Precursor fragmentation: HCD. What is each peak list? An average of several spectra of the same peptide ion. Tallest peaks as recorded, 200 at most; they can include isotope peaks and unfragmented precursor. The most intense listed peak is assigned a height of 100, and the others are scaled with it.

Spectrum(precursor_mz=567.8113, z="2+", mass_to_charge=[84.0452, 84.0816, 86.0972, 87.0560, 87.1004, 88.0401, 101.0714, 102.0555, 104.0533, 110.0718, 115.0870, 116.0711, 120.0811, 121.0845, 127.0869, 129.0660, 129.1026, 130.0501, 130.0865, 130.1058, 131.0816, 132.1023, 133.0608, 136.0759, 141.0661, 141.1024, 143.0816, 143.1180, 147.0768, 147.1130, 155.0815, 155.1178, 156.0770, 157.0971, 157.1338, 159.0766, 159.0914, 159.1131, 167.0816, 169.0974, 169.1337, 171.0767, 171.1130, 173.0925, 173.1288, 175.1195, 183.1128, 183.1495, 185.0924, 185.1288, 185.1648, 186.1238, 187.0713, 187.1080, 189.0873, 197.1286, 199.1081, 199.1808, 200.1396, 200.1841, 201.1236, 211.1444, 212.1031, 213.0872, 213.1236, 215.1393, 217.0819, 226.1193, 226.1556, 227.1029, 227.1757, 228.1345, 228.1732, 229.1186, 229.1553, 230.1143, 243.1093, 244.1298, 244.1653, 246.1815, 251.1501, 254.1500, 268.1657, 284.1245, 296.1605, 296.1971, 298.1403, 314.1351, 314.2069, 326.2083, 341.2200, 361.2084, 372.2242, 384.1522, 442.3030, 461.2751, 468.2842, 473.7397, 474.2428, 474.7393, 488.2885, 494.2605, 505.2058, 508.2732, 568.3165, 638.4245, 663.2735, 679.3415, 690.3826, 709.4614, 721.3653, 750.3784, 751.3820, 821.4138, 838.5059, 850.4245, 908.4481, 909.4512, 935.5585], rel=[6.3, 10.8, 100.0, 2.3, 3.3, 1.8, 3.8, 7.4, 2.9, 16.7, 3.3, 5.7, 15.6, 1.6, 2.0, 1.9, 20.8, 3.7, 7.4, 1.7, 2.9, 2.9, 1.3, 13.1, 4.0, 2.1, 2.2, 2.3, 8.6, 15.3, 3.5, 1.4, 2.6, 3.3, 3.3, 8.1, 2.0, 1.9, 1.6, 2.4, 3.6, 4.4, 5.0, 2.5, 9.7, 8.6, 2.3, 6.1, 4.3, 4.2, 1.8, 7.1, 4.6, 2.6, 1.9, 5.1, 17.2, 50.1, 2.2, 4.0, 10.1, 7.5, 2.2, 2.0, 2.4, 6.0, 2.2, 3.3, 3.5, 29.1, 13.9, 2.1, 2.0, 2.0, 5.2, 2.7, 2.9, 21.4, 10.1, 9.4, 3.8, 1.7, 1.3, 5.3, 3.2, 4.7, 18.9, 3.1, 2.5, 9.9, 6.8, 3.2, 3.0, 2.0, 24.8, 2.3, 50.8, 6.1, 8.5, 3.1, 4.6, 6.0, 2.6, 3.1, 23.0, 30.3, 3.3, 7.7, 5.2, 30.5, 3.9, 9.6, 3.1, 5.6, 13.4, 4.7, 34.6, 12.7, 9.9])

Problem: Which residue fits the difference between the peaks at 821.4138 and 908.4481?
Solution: For a gap of 87.0343, the match is serine (S), with residue mass 87.0320.

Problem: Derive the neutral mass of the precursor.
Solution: With 1.00728 as the proton mass, (m/z − 1.00728) × 2 = 1133.608 Da.

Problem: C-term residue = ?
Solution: K = lysine.

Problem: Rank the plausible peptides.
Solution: IISAAGNFDVK
How sure: 0.99

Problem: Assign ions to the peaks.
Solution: imm K-NH3 at 84.0816 | imm L/I at 86.0972 | imm N at 87.0560 | imm L/I iso1 at 87.1004 | imm D at 88.0401 | imm F at 120.0811 | imm F iso1 at 121.0845 | y1-H2O at 129.1026 | y1-NH3 at 130.0865 | y1-H2O iso1 at 130.1058 | y1 at 147.1130 | a2 at 199.1808 | a2 iso1 at 200.1841 | SAA-H2O internal at 212.1031 | b2 at 227.1757 | y2-H2O at 228.1732 | y2-NH3 at 229.1553 | SAA internal at 230.1143 | AGN internal at 243.1093 | y2 at 246.1815 | b3-H2O at 296.1971 | b3 at 314.2069 | y3 at 361.2084 | y4 at 508.2732 | y6 at 679.3415 | y7 at 750.3784 | y7 iso1 at 751.3820 | y8 at 821.4138 | y9 at 908.4481 | y9 iso1 at 909.4512

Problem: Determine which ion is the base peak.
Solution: The ion observed at m/z 86.0972 is imm L/I. It represents the immonium ion of leucine or isoleucine.

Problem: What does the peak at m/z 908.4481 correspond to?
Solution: You are looking at y9 at m/z 908.4481, which corresponds to the last 9 residues (SAAGNFDVK), charge 1+.

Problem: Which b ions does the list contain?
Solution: b2 and b3.

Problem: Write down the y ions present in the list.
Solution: y1, y2, y3, y4, y6, y7, y8 and y9.